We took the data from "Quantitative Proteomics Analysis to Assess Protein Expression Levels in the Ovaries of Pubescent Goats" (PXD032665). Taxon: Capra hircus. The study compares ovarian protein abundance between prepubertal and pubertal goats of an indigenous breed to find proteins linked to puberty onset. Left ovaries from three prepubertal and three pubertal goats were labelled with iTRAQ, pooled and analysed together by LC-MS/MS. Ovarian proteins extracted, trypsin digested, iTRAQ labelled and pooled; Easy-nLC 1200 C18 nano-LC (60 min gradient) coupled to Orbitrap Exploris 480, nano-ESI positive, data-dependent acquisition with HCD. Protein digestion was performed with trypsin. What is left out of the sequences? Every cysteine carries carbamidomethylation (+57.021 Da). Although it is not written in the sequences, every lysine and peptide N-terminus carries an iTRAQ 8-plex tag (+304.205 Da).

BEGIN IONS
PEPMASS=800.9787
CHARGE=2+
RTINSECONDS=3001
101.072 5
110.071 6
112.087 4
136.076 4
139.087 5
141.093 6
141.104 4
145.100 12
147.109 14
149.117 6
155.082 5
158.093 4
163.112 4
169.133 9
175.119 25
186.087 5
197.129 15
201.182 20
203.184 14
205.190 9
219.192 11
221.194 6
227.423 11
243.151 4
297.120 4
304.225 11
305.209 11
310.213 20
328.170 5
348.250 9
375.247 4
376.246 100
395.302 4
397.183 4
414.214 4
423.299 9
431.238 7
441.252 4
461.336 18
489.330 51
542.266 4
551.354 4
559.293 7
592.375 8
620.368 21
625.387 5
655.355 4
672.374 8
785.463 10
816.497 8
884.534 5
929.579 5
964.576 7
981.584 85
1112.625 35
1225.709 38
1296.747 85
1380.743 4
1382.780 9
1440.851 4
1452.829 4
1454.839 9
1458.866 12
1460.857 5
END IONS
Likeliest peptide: ALMPVLLQGQAR, 0.99
Modified residues: only the fixed ones | Theoretical neutral mass: 1599.9437 Da | Cleavages seen: 9 of 11 | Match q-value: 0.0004 | Organism: Capra hircus | Residues whose order the peaks leave open: G9-A11
Ions assigned:
b1	376.246
y9	981.584
b2	489.330
y11	1225.709
y10	1112.625
y1	175.119
b3	620.368
internal PVL	310.213
a2	461.336
internal PV	197.129
y7	785.463
internal PV-CO	169.133
internal PVLL	423.299
a1	348.250
a3	592.375
b5	816.497
y6	672.374
y4	431.238
y5	559.293
b6	929.579
y8	884.534
immonium Q	101.072
internal MPV	328.170
internal QG	186.087
internal PVLLQ	551.354
y4-NH3	414.214
internal LMPV	441.252
immonium R-NH3	112.087
y1-NH3	158.093
y6-NH3	655.355
y5-NH3	542.266